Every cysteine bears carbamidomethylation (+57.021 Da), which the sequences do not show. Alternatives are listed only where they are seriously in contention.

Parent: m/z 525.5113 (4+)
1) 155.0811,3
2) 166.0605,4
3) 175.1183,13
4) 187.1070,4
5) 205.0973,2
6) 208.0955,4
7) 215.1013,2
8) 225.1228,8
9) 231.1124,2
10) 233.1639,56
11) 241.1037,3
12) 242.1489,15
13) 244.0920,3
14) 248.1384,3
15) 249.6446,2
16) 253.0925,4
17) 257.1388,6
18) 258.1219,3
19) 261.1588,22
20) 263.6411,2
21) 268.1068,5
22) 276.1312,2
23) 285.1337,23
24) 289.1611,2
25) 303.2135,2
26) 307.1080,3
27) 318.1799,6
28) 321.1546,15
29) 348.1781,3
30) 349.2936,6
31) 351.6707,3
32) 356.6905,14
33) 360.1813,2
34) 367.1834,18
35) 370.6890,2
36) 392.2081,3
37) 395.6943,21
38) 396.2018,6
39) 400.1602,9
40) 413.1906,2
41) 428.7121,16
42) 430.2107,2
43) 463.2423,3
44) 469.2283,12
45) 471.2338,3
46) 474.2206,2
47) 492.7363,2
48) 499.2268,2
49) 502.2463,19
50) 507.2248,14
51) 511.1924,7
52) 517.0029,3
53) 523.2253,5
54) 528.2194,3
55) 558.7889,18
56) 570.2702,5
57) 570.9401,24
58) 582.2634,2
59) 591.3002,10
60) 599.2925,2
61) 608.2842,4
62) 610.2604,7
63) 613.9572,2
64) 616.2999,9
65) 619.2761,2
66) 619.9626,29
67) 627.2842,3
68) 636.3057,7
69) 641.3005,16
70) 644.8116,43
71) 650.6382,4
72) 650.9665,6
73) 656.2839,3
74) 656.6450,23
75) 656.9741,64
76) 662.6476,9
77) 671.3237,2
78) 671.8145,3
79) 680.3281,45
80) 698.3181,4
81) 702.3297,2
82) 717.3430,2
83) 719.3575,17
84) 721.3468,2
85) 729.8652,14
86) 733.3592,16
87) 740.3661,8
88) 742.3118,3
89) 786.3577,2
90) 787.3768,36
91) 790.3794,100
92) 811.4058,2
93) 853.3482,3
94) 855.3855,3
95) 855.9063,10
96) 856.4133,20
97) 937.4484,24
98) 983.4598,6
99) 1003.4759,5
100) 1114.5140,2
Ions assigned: 175.1183 y1 | 187.1070 int DV-CO | 215.1013 int DV | 225.1228 b2-NH3 | 233.1639 int IF-CO | 242.1489 b2 | 244.0920 int AGD | 248.1384 int QF-CO | 253.0925 int HD | 257.1388 int FH-CO | 261.1588 int IF | 263.6411 b4++ | 276.1312 int QF | 285.1337 int FH | 303.2135 y2 | 321.1546 b5++ | 351.6707 y5-NH3++ | 360.1813 y5++ | 370.6890 b6++ | 400.1602 int FHD | 413.1906 int QFH | 428.7121 y6++ | 430.2107 y10+++ | 463.2423 y3 | 499.2268 int FHDV | 502.2463 y7++ | 528.2194 int QFHD | 558.7889 y8++ | 570.9401 y14+++ | 591.3002 y4 | 616.2999 y9++ | 619.9626 y15+++ | 641.3005 b5 | 644.8116 y10++ | 662.6476 y16+++ | 671.3237 y11-H2O++ | 671.8145 y11-NH3++ | 680.3281 y11++ | 702.3297 y5-NH3 | 719.3575 y5 | 721.3468 y12-NH3++ | 729.8652 y12++ | 740.3661 b6 | 787.3768 y13++ | 811.4058 b7 | 855.9063 y14++ | 856.4133 y6 | 983.4598 b9 | 1003.4759 y7
Candidates, best first:
1) LQFHDVAGDIFHQQCKR [99%]
PTMs: only the fixed ones | Formula: C92H139N29O26S | Monoisotopic mass: 2098.0167 Da | Precursor error: -0.3 ppm | Intensity explained: 56% | Bonds covered: 16 of 16 | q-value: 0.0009 | Measured neutral mass: 2098.016 Da

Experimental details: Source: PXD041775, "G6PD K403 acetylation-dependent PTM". Biological source: Homo sapiens. Sample conditions: strain: HEK293T; material: immunoprecipitated Flag-tagged G6PD (gel band); extract: anti-Flag immunoprecipitation, in-gel tryptic digest. The peptides come from proteins digested with trypsin. The peptide ions were fragmented by HCD; the mass spectrometer was Q Exactive.